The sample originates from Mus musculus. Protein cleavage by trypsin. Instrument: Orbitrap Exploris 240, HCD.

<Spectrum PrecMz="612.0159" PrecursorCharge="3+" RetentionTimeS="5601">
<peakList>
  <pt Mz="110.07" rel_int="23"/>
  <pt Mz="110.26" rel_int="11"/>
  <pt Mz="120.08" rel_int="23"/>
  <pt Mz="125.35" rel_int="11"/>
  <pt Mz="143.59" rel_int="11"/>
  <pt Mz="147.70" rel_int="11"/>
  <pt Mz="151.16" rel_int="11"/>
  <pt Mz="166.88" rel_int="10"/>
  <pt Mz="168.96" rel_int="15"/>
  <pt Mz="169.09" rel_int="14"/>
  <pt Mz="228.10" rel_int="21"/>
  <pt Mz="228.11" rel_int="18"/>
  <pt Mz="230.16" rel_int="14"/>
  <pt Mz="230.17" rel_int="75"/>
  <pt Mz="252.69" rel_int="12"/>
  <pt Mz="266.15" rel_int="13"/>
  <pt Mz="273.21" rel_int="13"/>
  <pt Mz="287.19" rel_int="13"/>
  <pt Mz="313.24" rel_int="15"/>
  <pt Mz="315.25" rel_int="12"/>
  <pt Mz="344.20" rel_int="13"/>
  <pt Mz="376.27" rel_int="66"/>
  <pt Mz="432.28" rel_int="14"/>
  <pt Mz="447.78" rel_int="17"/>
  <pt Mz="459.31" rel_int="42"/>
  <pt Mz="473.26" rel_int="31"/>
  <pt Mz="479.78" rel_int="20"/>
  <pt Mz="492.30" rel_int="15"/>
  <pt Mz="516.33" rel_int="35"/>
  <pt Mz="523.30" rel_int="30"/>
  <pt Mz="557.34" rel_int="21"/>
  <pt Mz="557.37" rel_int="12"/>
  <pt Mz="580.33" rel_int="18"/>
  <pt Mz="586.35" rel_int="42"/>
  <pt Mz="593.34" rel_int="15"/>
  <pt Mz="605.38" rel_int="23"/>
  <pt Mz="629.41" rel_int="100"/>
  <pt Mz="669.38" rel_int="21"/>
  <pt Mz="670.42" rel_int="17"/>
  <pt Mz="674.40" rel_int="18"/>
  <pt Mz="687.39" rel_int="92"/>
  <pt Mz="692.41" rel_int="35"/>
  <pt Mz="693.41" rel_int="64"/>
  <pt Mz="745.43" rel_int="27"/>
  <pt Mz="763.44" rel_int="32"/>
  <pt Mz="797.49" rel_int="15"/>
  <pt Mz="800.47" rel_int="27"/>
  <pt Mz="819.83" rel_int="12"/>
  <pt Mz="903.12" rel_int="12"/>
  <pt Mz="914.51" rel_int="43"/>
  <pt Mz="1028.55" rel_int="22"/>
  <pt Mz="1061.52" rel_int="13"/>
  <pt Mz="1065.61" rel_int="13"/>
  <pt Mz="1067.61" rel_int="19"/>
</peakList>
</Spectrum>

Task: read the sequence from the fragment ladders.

Precursor m/z 612.0159, charge 3+, neutral mass 1833.026 Da.

y ions in order from the C-terminus, measured from water plus a proton (19.018):
y1 376.27: +357.25 = K(+229.16)
y2 523.30: +147.03 = M(+15.99)
y4 693.41: +170.11 = a gap that may be A + V, or G + L/I (this step gives no order)
From the final y ion to the whole peptide (MH+): 1140.62 = a stretch that the mass alone does not identify

Here is the b series, read from the N-terminus and starting from a proton (1.007):
b1 287.19: +286.18 = G with the terminal +229.16
b2 473.26: +186.07 = W
b3 586.35: +113.09 = L/I
b4 687.39: +101.04 = T
b5 800.47: +113.08 = L/I
b6 914.51: +114.04 = N
b7 1028.55: +114.04 = N

Across the two ladders, b 1028.55 to the complement of y 693.41: 113.08 = L/I

From these steps alone: (+229.16)-GWLTLNNL[gap 170.11]M(+15.99)K(+229.16). L is written for L/I.

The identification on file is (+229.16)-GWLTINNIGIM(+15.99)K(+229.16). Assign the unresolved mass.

The gap of 170.11 is GI, calculated 170.106.
Total: 1833.059 Da calculated, 1833.026 Da from the precursor.

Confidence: confident
Assignments: y1 (376.27); y2 (523.30); y4 (693.41); b1 (287.19); b2 (473.26); b3 (586.35); b4 (687.39); b5 (800.47); b6 (914.51); b7 (1028.55); y2-CH4SO (459.31); y4-CH4SO (629.41); b4-H2O (669.38); cleaved tag (230.17)
Probably co-isolated: (+229.16)-YVISAIPPALGM(+15.99)K(+229.16), 3+, precursor 612.02. Ions: b2 (492.30); y3 (580.33); b3 (605.38); b4 (692.41); b5 (763.44)